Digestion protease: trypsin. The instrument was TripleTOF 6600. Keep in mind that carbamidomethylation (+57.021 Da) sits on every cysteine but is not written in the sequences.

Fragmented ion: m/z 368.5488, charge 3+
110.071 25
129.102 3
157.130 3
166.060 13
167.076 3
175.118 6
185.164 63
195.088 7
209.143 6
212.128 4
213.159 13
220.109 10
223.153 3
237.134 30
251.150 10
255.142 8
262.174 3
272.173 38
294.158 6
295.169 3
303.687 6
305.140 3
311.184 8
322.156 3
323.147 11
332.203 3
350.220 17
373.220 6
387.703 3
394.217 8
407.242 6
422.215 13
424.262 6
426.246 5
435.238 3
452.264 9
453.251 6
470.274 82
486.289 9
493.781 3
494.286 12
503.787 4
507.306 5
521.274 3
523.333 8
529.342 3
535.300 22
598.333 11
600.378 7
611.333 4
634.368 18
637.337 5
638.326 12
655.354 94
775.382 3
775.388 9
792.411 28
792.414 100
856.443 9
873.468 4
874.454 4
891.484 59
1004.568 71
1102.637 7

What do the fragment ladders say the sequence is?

Precursor neutral mass is 1102.625 Da (m/z 368.5488, charge state 3+).

y series read C-terminus first; origin at water plus a proton (19.018):
y1 175.118: +156.100 = R
y2 272.173: +97.055 = P
y3 373.220: +101.047 = T
y4 470.274: +97.054 = P
y5 598.333: +128.059 = Q
y6 655.354: +57.021 = G
y7 792.411: +137.057 = H
y8 891.484: +99.073 = V
y9 1004.568: +113.084 = L/I
MH+ exceeds the last y ion by 99.06, corresponding to V

b series, read from the N-terminus, starting from a proton (1.007):
b2 213.159: +212.152 = tentatively L/I + V, order unknown
b? 634.368: +421.209 = a gap, left open

For the matched peptide, VLVHGQPTPR, the calculated mass is 1102.625 Da. Caveat: nothing in these steps tells L from I.

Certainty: very strong
What each peak is:
m/z 655.354: y6+
m/z 470.274: y4+
m/z 1004.568: y9+
m/z 185.164: a2+
m/z 891.484: y8+
m/z 272.173: y2+
m/z 237.134: VH internal
m/z 792.411: y7+
m/z 110.071: immonium H
m/z 634.368: b6+
m/z 350.220: LVH internal
m/z 213.159: b2+
m/z 422.215: VHGQ internal
m/z 638.326: y6-NH3+
m/z 598.333: y5+
m/z 323.147: HGQ internal
m/z 452.264: y4-H2O+
m/z 255.142: y2-NH3+
m/z 195.088: HG internal
m/z 373.220: y3+
m/z 453.251: y4-NH3+
m/z 175.118: y1+
m/z 294.158: VHG internal
m/z 407.242: LVHG internal
m/z 637.337: y6-H2O+
m/z 874.454: y8-NH3+
m/z 873.468: y8-H2O+
m/z 775.382: y7-NH3+
m/z 387.703: y7-H2O++
m/z 493.781: y9-H2O++